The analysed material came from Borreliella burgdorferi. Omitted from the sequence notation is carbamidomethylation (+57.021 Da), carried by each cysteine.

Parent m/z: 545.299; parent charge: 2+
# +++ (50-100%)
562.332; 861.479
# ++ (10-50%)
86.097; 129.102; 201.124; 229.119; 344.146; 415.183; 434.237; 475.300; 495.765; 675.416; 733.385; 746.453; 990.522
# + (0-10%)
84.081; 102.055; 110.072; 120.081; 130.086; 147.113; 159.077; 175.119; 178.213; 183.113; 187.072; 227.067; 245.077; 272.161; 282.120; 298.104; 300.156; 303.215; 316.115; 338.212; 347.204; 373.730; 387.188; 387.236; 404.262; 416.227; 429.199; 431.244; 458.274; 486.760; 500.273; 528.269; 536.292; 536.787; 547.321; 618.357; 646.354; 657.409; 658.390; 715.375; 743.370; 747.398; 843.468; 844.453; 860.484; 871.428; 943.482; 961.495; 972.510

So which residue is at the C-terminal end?
It is lysine (K).

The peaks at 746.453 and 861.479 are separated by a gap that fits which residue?
gap=115.026; residue=aspartate (D); residue mass=115.027

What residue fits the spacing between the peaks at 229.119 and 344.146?
The gap equals 115.027 and corresponds to aspartate (D), which has a residue mass of 115.027.

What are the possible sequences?
IDDKDKN(+0.98)LK (prob. 90%)

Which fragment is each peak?
immonium K-17 (84.08) | immonium L/I (86.10) | y1-18 (129.10) | y1-17 (130.09) | y1 (147.11) | a2 (201.12) | b2 (229.12) | b3 (344.15) | y6^2+ (373.73) | y7^2+ (431.24) | precursor-18^2+ (536.29) | precursor-17^2+ (536.79) | y5 (618.36) | b6 (715.38) | y6 (746.45) | y7-18 (843.47) | y7-17 (844.45) | y7 (861.48) | b8 (943.48)

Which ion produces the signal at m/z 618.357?
Peak at m/z 618.357, assigned y5: the last 5 residues (DKNLK), charge 1+.

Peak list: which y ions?
y1, y5, y6 and y7.